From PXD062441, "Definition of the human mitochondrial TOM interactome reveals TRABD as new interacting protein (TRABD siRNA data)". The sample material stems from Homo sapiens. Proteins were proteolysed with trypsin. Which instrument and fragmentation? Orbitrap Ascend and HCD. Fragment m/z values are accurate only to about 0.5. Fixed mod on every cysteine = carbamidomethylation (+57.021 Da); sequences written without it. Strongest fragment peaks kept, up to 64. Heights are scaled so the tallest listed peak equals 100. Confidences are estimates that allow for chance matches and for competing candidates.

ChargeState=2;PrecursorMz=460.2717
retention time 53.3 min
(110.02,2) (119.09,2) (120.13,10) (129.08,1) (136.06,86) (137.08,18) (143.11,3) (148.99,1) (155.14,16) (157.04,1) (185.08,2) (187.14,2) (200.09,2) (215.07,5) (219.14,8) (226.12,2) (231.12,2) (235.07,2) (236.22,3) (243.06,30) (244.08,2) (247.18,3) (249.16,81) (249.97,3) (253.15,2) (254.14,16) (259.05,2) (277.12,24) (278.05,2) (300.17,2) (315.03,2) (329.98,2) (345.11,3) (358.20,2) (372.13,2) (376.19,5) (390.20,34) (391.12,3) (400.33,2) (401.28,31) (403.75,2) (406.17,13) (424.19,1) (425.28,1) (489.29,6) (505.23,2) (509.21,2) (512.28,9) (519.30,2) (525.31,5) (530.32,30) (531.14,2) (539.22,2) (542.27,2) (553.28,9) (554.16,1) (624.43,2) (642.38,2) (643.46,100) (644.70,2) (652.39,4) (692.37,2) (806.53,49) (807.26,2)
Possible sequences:
1. LYIEFVK[+8.0142] 99%
PTMs: a heavy SILAC label on K7; Formula: C40[13C]6H70N6[15N]2O11; Calculated monoisotopic mass: 918.5306 Da; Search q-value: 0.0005; Protein match: Malectin (MLEC, Q14165); Location: 191-197; Taxon: Homo sapiens; Measured neutral mass: 918.529 Da
Marked peaks:
| m/z | ion |
|---|---|
| 120.13 | Imm-F |
| 136.06 | Imm-Y |
| 155.14 | y1 |
| 236.22 | y2-18 |
| 249.16 | a2 |
| 254.14 | y2 |
| 259.05 | b2-18 |
| 277.12 | b2 |
| 390.20 | b3 |
| 391.12 | b3 13C |
| 401.28 | y3 |
| 512.28 | y4-18 |
| 530.32 | y4 |
| 531.14 | y4 13C |
| 643.46 | y5 |
| 806.53 | y6 |